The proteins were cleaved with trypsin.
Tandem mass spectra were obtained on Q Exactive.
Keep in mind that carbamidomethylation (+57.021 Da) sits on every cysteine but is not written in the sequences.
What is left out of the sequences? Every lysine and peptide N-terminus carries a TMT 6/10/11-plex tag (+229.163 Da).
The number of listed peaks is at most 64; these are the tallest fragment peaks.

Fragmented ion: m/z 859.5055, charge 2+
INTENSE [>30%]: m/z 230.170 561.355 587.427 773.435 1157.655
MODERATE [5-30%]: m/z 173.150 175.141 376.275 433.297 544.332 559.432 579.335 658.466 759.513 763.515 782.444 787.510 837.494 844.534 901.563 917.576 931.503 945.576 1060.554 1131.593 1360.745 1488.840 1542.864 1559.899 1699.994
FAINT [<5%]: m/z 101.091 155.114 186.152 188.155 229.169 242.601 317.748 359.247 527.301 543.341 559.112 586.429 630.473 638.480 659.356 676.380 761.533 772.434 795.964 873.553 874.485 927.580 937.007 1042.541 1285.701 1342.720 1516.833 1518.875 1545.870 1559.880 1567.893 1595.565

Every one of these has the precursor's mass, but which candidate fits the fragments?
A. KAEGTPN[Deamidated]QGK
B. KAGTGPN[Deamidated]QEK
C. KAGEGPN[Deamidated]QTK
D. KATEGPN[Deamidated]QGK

(A)
How many b and y ions does each candidate match? 18 for A, 7 for B, 9 for C and 15 for D.

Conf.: 99%
Fragment matches:
m/z 230.170: tag ion
m/z 561.355: y3
m/z 1157.655: b7
m/z 773.435: y5
m/z 587.427: b1
m/z 787.510: b3
m/z 931.503: y7
m/z 1131.593: y9
m/z 433.297: y2
m/z 945.576: b5
m/z 376.275: y1
m/z 917.576: a5
m/z 559.432: a1
m/z 579.335: b7^2
m/z 544.332: y3-17
m/z 658.466: b2
m/z 844.534: b4
m/z 1060.554: y8
m/z 759.513: a3
m/z 927.580: b5-18
m/z 1285.701: b8
m/z 676.380: y4
m/z 630.473: a2
m/z 543.341: y3-18
m/z 874.485: y6
m/z 659.356: y4-17
m/z 1042.541: y8-18
m/z 1342.720: b9
m/z 359.247: y1-17